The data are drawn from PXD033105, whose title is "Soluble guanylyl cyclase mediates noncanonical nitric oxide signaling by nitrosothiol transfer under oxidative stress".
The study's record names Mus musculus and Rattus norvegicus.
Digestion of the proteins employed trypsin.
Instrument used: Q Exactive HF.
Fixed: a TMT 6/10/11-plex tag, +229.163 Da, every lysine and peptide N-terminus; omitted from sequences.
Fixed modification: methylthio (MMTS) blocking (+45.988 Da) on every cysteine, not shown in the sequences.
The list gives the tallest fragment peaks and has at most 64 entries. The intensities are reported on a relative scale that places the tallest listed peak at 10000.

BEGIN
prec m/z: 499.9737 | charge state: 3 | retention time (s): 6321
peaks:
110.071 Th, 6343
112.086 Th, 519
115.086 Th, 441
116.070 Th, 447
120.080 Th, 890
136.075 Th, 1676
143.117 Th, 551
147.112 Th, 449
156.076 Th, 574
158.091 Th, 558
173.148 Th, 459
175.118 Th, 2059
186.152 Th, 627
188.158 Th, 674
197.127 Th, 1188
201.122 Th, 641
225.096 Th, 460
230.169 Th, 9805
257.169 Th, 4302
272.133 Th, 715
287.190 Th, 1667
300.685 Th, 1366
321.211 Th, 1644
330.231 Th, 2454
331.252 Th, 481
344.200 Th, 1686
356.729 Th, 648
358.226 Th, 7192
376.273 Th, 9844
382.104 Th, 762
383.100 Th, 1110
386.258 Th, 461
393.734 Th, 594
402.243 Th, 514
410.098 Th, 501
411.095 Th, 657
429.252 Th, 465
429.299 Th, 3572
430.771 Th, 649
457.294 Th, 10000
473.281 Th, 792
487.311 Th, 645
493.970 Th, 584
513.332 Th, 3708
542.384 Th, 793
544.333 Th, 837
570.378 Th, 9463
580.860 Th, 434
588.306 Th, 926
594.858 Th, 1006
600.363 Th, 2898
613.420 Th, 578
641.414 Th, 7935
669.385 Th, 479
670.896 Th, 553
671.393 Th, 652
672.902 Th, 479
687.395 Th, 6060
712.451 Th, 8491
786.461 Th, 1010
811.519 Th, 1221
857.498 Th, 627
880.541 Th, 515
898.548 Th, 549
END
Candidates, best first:
1. GAVLAAVSSHK	99%
Cleavages seen: 10 of 10
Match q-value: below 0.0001
Neutral mass: 1496.899 Da
Fragment annotation: 457.29 is b3, 376.27 is y1, 230.17 is cleaved tag, 570.38 is b4, 712.45 is b6, 641.41 is b5, 358.23 is b2, 110.07 is imm. H, 687.40 is y4, 257.17 is y2(2+), 513.33 is y2, 429.30 is a3, 600.36 is y3, 330.23 is a2, 344.20 is y4(2+), 287.19 is b1, 300.69 is y3(2+), 811.52 is b7, 786.46 is y5, 542.38 is a4, 857.50 is y6, 393.73 is y5(2+), 493.97 is prec-H2O(3+), 613.42 is a5, 898.55 is b8, 880.54 is b8-H2O, 669.39 is y4-H2O, 429.25 is y6(2+), 225.10 is int. SH